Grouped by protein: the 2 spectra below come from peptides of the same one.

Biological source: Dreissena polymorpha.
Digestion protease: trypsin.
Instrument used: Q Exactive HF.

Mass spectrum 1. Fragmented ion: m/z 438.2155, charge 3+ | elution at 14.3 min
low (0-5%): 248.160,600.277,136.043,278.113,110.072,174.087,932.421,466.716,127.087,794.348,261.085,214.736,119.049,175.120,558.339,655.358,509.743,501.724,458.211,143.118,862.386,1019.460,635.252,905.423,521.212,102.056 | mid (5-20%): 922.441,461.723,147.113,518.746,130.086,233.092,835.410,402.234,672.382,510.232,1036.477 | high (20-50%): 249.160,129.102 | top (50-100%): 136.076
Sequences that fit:
1. LYNSM(diox)NRPGTK (0.90)
Fragment ions: 129.102 = y1-H2O, 130.086 = y1-NH3, 136.076 = Imm-Y, 147.113 = y1, 248.160 = y2, 249.160 = a2, 278.113 = int YN, 402.234 = y4, 461.723 = y8++, 509.743 = y9-H2O++, 510.232 = y9-NH3++, 518.746 = y9++, 521.212 = int SM(diox)NR, 558.339 = y5, 600.277 = y10++, 655.358 = y6-NH3, 672.382 = y6, 835.410 = y7, 922.441 = y8, 1019.460 = y9-NH3, 1036.477 = y9

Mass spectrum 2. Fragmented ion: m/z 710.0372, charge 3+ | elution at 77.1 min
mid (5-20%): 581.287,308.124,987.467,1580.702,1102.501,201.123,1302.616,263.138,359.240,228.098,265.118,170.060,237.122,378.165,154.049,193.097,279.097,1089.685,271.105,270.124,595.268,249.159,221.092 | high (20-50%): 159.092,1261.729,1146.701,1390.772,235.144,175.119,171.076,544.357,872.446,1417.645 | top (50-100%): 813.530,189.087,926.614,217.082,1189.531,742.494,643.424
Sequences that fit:
1. SETSGYLEDGYLAVVK(cam)LAR (0.90)
Fragment ions: 175.119 = y1, 189.087 = a2, 193.097 = int GY-CO, 217.082 = b2, 221.092 = int GY, 308.124 = int SGY, 359.240 = y3, 544.357 = y4, 643.424 = y5, 742.494 = y6, 813.530 = y7, 926.614 = y8, 1089.685 = y9, 1146.701 = y10, 1261.729 = y11, 1390.772 = y12

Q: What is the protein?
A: Annexin (DPMN_098065, A0A9D4R6A9).

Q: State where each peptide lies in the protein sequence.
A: SETSGYLEDGYLAVVKLAR (236-254), LYNSMNRPGTK (264-274).

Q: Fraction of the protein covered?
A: The covered part amounts to 30 of 328 residues (9%).